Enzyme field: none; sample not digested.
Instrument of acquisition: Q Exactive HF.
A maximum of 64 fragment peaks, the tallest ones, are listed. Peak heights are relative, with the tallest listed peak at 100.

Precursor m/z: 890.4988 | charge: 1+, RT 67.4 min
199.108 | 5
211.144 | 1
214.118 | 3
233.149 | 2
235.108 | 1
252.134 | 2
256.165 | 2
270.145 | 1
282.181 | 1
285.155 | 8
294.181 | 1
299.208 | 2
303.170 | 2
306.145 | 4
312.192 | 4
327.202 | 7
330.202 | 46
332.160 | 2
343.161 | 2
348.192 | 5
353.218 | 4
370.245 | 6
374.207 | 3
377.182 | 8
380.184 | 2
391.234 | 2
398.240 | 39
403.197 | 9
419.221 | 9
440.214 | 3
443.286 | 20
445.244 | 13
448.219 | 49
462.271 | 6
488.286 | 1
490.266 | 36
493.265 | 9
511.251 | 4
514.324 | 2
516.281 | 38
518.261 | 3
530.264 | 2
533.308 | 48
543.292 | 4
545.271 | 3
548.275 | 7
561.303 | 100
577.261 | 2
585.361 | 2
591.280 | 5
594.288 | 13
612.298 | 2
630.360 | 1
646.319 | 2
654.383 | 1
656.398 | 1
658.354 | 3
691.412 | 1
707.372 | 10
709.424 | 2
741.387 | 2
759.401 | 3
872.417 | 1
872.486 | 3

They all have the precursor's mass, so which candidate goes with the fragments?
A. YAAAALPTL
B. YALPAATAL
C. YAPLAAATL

Answer A: YAAAALPTL.

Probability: 99%
Marked peaks: internal-PT (199.108), internal-LP (211.144), internal-AAA (214.118), y_2 (233.149), b_2 (235.108), internal-AAL (256.165), internal-ALP (282.181), internal-AAAA (285.155), b_3 (306.145), y_3-H2O (312.192), internal-AAAL (327.202), y_3 (330.202), internal-AALP (353.218), b_4 (377.182), y_4 (443.286), b_5 (448.219), y_5 (514.324), a_6 (533.308), b_6-H2O (543.292), b_6 (561.303), y_6 (585.361), a_7 (630.360), y_7 (656.398), b_7 (658.354), y_8-H2O (709.424), b_8-H2O (741.387), b_8 (759.401), p-H2O (872.486)